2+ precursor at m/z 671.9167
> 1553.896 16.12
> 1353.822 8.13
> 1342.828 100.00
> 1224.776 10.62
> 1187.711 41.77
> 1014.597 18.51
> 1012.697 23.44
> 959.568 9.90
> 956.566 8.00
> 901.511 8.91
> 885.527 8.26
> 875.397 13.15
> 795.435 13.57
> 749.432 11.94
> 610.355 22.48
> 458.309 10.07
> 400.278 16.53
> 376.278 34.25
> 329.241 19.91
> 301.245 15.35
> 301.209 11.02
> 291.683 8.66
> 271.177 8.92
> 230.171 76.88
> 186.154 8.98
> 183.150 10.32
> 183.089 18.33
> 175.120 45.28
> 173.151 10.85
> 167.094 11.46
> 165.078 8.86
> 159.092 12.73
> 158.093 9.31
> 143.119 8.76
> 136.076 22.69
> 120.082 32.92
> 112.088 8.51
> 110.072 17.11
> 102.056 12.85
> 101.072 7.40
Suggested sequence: [TMT6plex]-VLGSVAEAVIR - 99%
Calculated monoisotopic mass: 1341.8183 Da; Error: +0.4 ppm; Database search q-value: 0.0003; Cleavage: one end was not made by the enzyme; Order not shown by the fragments: G3-E7, V9-I10
Fragment matches: 175.120 is y1 | 458.309 is y4 | 901.511 is y9 | 1014.597 is y10 | 329.241 is b1 | 885.527 is b7 | 956.566 is b8 | 158.093 is y1-NH3 | 271.177 is y2-NH3 | 301.245 is a1 | 1342.828 is parent | 102.056 is imm. E | 112.088 is imm. R-NH3 | 230.171 is tag ion

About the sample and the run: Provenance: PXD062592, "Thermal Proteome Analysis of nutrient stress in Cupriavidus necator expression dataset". The sample derives from Cupriavidus necator H16. The sample: strain: H16; material: cells. Proteolytic enzyme: trypsin. Spectrometer: Q Exactive. These are deconvoluted peaks, so an ion of higher charge, the precursor included, can appear at its 1+ m/z.